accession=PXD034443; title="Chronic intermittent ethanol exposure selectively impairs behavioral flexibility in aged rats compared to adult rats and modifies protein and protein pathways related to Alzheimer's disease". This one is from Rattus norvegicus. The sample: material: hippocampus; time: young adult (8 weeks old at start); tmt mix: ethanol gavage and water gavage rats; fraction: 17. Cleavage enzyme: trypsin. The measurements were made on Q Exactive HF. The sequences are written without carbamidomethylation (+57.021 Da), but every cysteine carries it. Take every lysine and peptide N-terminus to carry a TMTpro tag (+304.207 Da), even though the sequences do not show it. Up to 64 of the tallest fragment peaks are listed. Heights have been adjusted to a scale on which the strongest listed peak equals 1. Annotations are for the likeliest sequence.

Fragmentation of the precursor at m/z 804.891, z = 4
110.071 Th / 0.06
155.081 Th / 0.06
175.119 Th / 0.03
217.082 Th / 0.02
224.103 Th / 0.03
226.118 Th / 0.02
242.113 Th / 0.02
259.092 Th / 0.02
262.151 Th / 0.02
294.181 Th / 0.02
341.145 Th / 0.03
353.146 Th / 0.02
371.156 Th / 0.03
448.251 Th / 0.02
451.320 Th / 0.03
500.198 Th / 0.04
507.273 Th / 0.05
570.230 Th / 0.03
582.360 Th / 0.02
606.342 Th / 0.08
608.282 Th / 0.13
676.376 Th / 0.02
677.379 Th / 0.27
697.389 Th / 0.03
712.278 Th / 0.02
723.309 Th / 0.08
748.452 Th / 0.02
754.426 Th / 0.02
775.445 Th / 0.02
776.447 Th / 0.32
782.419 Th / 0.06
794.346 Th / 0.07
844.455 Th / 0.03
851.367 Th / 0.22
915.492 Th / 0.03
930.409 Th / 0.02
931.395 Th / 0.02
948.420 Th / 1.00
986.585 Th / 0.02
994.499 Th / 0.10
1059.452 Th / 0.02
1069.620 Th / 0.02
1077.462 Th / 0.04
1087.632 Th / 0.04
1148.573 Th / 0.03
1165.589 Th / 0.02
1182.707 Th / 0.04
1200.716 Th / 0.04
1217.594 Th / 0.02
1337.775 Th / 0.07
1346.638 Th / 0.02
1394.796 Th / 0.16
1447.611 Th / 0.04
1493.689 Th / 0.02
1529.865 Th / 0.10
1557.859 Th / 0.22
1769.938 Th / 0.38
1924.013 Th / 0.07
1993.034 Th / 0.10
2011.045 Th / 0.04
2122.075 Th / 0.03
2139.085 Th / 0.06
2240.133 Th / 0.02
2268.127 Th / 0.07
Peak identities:
175.119 → y1 +R
262.151 → y2 +S
448.251 → y4 +SV
608.282 → y5 +C
723.309 → y6 +D
794.346 → y7 +A
851.367 → y8 +G
948.420 → y9 +P
1077.462 → y10 +E
1447.611 → y14
507.273 → b2 +SD
606.342 → b3 +V
677.379 → b4 +A
776.447 → b5 +V
986.585 → b7 +PL
1087.632 → b8 +T
1200.716 → b9 +L
1337.775 → b10 +H
1394.796 → b11 +G
1557.859 → b12 +Y
1769.938 → b14 +PD
1924.013 → b16 +PG
2011.045 → b17 +S
930.409 → y9-H2O
931.395 → y9-NH3
1059.452 → y10-H2O
1346.638 → y26-H2O++
1069.620 → b8-H2O
1182.707 → b9-H2O
1993.034 → b17-H2O
2122.075 → b18-H2O
748.452 → a5
1529.865 → a12
155.081 → internal PG
217.082 → internal SE
224.103 → internal PGS-H2O
226.118 → internal PGA
242.113 → internal PGS
259.092 → internal EE
341.145 → internal PGAD
371.156 → internal PGSE
500.198 → internal PGSEE
110.071 → imm(H)
Leading candidate: SDVAVPLTLHGYPDPGSEEPGADCSVSR
Conf.: very high
Elemental formula: C131[13C]7H215N35[15N]2O49S
Calculated monoisotopic mass: 3215.5366 Da
Bonds covered: 22 of 27
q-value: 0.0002
Protein: MAP6 domain containing 1 (Map6d1, A0ABK0L8G5)
Protein positions: 22-49
Organism: Rattus norvegicus
Precursor neutral mass: 3215.535 Da
Order not shown by the fragments: S1-D2, P6-L7, P13-D14, P15-G16, S25-V26